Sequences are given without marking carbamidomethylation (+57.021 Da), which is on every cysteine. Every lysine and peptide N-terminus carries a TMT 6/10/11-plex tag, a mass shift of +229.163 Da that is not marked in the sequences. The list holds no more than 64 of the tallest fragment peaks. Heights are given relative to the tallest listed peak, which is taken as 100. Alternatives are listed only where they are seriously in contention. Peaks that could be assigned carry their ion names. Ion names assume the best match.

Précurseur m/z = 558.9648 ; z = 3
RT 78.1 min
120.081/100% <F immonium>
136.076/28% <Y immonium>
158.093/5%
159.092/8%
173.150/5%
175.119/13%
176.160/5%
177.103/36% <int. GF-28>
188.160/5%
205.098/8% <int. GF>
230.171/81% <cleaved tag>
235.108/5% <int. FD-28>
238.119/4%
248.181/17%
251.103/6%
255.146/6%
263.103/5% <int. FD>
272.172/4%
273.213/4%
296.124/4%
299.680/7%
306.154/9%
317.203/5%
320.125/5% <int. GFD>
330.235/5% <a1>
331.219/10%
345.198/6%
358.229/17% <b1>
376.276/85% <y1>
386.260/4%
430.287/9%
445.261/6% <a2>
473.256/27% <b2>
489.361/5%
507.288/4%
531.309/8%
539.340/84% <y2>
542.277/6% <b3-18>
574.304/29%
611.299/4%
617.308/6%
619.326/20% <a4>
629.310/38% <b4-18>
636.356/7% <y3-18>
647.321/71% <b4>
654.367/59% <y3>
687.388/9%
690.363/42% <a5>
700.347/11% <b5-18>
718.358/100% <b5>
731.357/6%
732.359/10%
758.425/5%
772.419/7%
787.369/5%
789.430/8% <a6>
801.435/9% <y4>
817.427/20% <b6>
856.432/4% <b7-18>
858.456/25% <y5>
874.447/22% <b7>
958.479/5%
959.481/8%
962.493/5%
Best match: QDSSAVGFDYK
Certainty: confident, 99%
PTMs: only the fixed ones | Molecular formula: C69[13C]8H117N15[15N]2O24 | Theoretical neutral mass: 1673.8666 Da | Mass error: +3.5 ppm | Bonds covered: 9 of 10 | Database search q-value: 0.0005 | From protein: Src substrate cortactin (Cttn, Q60598) | Species: Mus musculus | Precursor neutral mass: 1673.873 Da | Residues whose order the peaks leave open: none

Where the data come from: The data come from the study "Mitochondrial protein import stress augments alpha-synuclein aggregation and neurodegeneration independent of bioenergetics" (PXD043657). Species sampled: Mus musculus. Experimental condition: material: spinal cord, Triton X-100 insoluble fraction; extract: 0.5% Triton X-100 insoluble fraction. Digested with trypsin. Instrument: Orbitrap Fusion Lumos.